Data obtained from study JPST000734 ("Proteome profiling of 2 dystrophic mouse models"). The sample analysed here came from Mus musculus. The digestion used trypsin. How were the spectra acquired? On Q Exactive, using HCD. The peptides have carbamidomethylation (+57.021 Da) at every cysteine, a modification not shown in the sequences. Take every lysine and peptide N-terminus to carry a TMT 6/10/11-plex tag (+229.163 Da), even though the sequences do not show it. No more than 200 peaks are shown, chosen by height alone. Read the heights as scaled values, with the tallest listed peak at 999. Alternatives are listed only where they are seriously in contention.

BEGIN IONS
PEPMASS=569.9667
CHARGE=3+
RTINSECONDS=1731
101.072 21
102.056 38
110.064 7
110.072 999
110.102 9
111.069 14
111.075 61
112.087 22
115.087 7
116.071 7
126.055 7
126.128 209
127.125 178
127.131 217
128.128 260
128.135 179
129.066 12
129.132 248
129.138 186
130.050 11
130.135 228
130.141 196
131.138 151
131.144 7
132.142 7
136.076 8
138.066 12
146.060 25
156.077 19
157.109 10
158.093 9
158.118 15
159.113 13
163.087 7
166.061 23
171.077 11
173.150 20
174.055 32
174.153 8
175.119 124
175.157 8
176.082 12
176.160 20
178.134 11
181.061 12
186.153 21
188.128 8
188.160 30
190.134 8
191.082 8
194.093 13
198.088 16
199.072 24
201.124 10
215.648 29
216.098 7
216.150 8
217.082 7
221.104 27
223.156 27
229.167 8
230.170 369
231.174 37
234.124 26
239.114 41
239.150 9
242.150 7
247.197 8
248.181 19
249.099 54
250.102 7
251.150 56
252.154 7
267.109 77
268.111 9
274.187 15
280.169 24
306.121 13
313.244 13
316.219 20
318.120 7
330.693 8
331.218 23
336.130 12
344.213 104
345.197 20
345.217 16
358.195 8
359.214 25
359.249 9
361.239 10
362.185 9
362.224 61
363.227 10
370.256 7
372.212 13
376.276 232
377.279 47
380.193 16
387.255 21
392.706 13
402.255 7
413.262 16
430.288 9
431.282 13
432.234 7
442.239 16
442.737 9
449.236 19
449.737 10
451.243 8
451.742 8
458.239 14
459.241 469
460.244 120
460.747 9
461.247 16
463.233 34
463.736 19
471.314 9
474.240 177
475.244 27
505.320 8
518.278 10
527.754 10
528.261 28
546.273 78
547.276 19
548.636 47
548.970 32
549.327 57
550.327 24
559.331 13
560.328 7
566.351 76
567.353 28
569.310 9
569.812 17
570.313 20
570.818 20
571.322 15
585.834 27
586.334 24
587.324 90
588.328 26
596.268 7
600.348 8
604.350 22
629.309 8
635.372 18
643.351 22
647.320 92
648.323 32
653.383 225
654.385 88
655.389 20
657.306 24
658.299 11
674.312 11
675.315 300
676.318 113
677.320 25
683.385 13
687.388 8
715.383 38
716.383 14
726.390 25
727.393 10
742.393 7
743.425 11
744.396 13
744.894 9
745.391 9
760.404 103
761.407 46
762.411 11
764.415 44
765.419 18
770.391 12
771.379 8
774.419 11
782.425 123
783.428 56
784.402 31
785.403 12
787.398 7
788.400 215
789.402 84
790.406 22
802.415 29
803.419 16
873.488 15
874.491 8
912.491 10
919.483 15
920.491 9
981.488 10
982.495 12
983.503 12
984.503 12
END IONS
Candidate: EDIQSVM(ox)TEVRR [90%]
Chemical formula: C67[13C]4H123N20[15N]O25S
Calculated mass: 1706.8824 Da
Matched intensity: 37%
Bonds covered: 10 of 11
Protein match: Coatomer subunit beta (Copb1, Q9JIF7)
Observed mass: 1706.878 Da
Peak annotations:
m/z 175.12: y1
m/z 331.22: y2
m/z 430.29: y3
m/z 215.65: y3(2+)
m/z 559.33: y4
m/z 280.17: y4(2+)
m/z 330.69: y5(2+)
m/z 359.21: b1
m/z 474.24: b2
m/z 587.32: b3
m/z 715.38: b4
m/z 802.42: b5
m/z 157.11: y1-H2O
m/z 158.09: y1-NH3
m/z 413.26: y3-NH3
m/z 643.35: y5-NH3
m/z 784.40: b5-H2O
m/z 687.39: a4
m/z 774.42: a5
m/z 548.64: parent-CH4SO(3+)
m/z 101.07: imm Q
m/z 102.06: imm E
m/z 112.09: imm R-NH3
m/z 230.17: intact tag
m/z 126.13: reporter
m/z 127.13: reporter
m/z 127.13: reporter
m/z 128.13: reporter
m/z 128.14: reporter
m/z 129.13: reporter
m/z 129.14: reporter
m/z 130.14: reporter
m/z 130.14: reporter
m/z 131.14: reporter
m/z 131.14: reporter
m/z 132.14: reporter+i
m/z 216.15: y3(2+)+i
m/z 231.17: intact tag+i
m/z 475.24: b2+i
m/z 548.97: parent-CH4SO(3+)+i
m/z 588.33: b3+i
m/z 716.38: b4+i
m/z 785.40: b5-H2O+i
m/z 803.42: b5+i